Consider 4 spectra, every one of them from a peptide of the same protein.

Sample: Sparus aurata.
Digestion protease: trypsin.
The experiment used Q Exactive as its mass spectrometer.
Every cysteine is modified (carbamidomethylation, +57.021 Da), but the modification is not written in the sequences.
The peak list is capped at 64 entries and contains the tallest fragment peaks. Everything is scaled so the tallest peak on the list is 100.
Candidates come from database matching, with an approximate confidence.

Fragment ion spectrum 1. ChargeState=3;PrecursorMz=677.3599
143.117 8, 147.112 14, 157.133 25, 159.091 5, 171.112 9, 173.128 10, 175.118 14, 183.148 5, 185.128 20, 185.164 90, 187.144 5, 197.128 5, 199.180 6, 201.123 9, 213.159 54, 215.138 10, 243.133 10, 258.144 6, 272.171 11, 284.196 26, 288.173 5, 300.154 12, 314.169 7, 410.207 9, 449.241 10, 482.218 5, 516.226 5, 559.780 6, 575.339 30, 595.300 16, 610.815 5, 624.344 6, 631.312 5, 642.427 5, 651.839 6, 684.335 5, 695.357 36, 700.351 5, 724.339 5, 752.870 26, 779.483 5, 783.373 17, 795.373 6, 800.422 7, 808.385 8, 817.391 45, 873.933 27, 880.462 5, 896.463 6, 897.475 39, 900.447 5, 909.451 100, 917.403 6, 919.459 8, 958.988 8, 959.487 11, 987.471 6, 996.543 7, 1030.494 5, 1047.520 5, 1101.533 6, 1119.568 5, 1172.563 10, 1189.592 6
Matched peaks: 143.117 [internal-VA-CO] | 157.133 [internal-AL-CO] | 171.112 [internal-VA] | 173.128 [internal-SI-CO] | 175.118 [y1] | 185.128 [internal-AL] | 185.164 [a2] | 201.123 [internal-SI] | 213.159 [b2] | 215.138 [internal-LE-CO] | 243.133 [internal-LE] | 272.171 [y2] | 284.196 [b3] | 288.173 [y4 2+] | 300.154 [internal-ALD] | 314.169 [internal-ALE] | 410.207 [y6 2+] | 559.780 [y9 2+] | 575.339 [y4] | 595.300 [y10 2+] | 651.839 [y11 2+] | 695.357 [y12 2+] | 752.870 [y13 2+] | 808.385 [y14-H2O 2+] | 817.391 [y14 2+] | 873.933 [y15 2+] | 900.447 [y16-H2O 2+] | 909.451 [y16 2+] | 917.403 [y7-NH3] | 919.459 [b17-H2O 2+] | 958.988 [y17 2+] | 959.487 [y17 2+ iso1] | 1030.494 [y8-NH3] | 1047.520 [y8] | 1101.533 [y9-NH3] | 1172.563 [y10-NH3] | 1189.592 [y10]
What it could be: {"LVALEDSIAALDEDFRPR": 0.99}

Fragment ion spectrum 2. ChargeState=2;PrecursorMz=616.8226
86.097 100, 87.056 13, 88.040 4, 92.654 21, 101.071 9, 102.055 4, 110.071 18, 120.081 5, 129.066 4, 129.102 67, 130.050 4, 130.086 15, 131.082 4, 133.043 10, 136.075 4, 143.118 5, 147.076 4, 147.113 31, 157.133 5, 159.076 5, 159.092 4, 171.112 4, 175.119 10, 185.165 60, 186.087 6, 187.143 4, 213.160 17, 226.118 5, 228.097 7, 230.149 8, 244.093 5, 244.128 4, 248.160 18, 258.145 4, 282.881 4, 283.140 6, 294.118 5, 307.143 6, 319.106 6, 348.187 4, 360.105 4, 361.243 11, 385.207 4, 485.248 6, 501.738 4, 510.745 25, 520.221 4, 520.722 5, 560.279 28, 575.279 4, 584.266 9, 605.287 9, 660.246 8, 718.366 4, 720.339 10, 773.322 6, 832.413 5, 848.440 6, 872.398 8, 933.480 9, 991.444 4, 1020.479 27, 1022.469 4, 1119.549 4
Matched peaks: 86.097 [immonium L/I] | 88.040 [immonium D] | 102.055 [immonium E] | 129.102 [y1-H2O] | 130.086 [y1-NH3] | 147.113 [y1] | 185.165 [a2] | 213.160 [b2] | 230.149 [y2-H2O] | 244.128 [internal-DK] | 248.160 [y2] | 360.105 [internal-DED] | 361.243 [y3] | 385.207 [b4] | 501.738 [y9-H2O 2+] | 510.745 [y9 2+] | 560.279 [y10 2+] | 720.339 [y6] | 848.440 [y7] | 872.398 [b8] | 1020.479 [y9] | 1119.549 [y10]
What it could be: {"IVGDKDEDITK": 0.99}

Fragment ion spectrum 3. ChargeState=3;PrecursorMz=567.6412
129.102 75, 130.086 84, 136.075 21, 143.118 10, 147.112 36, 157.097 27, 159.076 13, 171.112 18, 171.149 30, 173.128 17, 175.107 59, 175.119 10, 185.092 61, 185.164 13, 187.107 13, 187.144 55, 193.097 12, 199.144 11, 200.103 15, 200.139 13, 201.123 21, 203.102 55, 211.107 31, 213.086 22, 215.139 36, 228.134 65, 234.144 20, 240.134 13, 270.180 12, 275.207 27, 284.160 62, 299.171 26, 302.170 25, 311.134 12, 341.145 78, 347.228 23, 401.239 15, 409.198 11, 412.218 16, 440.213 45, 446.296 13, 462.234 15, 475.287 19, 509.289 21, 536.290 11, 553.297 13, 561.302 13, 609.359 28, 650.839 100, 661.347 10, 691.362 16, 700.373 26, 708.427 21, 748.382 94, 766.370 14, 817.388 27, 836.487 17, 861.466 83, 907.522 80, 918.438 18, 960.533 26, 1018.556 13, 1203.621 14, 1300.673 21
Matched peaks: 129.102 [y1-H2O] | 130.086 [y1-NH3] | 143.118 [internal-LG-CO] | 147.112 [y1] | 159.076 [internal-GT] | 171.112 [internal-LG] | 171.149 [internal-VV-CO] | 173.128 [internal-TV-CO] | 175.107 [a2] | 185.092 [b2-H2O] | 199.144 [internal-VV] | 201.123 [internal-TV] | 203.102 [b2] | 213.086 [internal-PD] | 270.180 [internal-VLG] | 275.207 [y2] | 284.160 [b3-H2O] | 302.170 [b3] | 341.145 [internal-PDQ] | 401.239 [b4] | 440.213 [internal-VPDQ] | 475.287 [y4] | 536.290 [y10-NH3 2+] | 553.297 [internal-PDQVL] | 650.839 [y12 2+] | 691.362 [y6] | 700.373 [y13 2+] | 748.382 [y7] | 861.466 [y8] | 960.533 [y9] | 1203.621 [y11] | 1300.673 [y12]
What it could be: {"TTVVPDQVLGTDAEKK": 0.99}
Another precursor seems to contribute: VQAQVYVLSK (2+, m/z 567.83): 228.134 [b2] | 234.144 [y2] | 299.171 [b3] | 347.228 [y3] | 446.296 [y4] | 609.359 [y5] | 708.427 [y6] | 836.487 [y7] | 907.522 [y8]

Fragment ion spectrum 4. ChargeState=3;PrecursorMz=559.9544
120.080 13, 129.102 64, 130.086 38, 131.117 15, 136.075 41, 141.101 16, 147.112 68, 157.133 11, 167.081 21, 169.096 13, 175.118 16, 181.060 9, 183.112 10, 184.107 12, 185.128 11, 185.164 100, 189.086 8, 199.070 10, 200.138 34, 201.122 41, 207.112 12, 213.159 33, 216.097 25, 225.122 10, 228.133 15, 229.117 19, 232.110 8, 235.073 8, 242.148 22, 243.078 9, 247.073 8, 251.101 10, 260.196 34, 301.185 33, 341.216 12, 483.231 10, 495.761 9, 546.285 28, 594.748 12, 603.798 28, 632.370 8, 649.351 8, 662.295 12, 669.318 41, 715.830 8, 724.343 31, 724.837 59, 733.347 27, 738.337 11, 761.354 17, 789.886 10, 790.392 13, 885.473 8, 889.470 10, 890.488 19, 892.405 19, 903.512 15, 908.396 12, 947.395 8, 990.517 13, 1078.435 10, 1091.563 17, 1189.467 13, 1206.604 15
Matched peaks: 129.102 [y1-H2O] | 130.086 [y1-NH3] | 147.112 [y1] | 185.164 [a2] | 213.159 [b2] | 242.148 [internal-LQ] | 247.073 [internal-MD] | 260.196 [y2] | 341.216 [b3] | 495.761 [y8 2+] | 546.285 [y9 2+] | 603.798 [y10 2+] | 632.370 [y5] | 669.318 [y11 2+] | 724.343 [y12-H2O 2+] | 724.837 [y12-NH3 2+] | 733.347 [y12 2+] | 789.886 [y13 2+] | 790.392 [y13 2+ iso1] | 889.470 [y7] | 990.517 [y8] | 1091.563 [y9]
What it could be: {"VLQMDTTQERSEIK": 0.99}

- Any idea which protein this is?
  Crystallin beta-gamma domain containing 1a (crybg1a, A0A671W128).